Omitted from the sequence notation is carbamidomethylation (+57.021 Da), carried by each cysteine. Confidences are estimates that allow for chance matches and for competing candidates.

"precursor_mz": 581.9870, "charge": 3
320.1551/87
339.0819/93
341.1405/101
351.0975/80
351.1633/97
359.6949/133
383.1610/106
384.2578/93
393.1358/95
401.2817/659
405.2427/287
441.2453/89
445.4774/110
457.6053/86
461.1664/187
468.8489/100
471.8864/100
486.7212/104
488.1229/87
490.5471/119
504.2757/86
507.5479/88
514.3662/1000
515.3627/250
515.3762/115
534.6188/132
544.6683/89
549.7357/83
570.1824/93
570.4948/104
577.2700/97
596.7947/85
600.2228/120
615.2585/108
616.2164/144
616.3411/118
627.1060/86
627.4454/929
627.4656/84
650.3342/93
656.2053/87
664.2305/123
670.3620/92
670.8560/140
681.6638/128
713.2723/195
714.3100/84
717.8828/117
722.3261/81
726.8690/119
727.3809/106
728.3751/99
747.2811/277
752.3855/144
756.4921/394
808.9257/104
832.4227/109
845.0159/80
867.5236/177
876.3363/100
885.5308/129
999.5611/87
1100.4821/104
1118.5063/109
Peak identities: 401.2817 y3 +LLR | 514.3662 y4 +L | 627.4454 y5 +I | 756.4921 y6 +E | 885.5308 y7 +E | 999.5611 y8 +N | 670.3620 y11^2+ +PNE | 405.2427 b3 +LKY | 616.3411 b5 +PN | 384.2578 y3-NH3 | 867.5236 y7-H2O | 727.3809 b6-H2O | 1100.4821 b9-NH3 | 341.1405 internal PNE
Candidates, best first:
#1 LKYPNENEEILLLR | confident
Molecular formula: C79H130N20O24; Calculated monoisotopic mass: 1742.9567 Da; Explained intensity: 43%; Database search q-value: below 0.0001; Residues the ladder does not order: L1-Y3, P4-N5, L12-R14

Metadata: The sample: organism: Macaca fascicularis; material: sperm. The protease here was trypsin. What were the spectra measured on? timsTOF Pro.